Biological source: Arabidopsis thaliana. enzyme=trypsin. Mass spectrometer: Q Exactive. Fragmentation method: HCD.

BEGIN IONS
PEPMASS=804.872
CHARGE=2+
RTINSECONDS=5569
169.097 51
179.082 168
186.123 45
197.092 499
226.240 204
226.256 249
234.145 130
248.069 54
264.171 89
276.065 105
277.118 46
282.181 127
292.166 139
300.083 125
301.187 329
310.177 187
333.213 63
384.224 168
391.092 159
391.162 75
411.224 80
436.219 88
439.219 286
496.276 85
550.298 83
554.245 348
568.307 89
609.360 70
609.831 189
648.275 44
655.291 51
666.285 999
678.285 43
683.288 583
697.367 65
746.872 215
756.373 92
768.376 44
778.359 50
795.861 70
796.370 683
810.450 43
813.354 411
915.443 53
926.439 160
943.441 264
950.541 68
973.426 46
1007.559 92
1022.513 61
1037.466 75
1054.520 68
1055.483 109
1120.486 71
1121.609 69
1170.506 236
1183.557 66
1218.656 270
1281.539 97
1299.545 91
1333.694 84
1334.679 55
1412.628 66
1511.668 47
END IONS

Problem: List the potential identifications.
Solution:
- N(+0.98)C(+57.02)DPNGPLMLYVSK, 99%

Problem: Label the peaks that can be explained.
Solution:
y2: 234.145
y3: 333.213
y4: 496.276
y5: 609.360
y8: 950.541
y9: 1007.559
y10: 1121.609
y11: 1218.656
y11++: 609.831
y12: 1333.694
b2: 276.065
b3: 391.092
a2: 248.069
parent-H2O++: 795.861

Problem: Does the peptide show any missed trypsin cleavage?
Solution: No, none.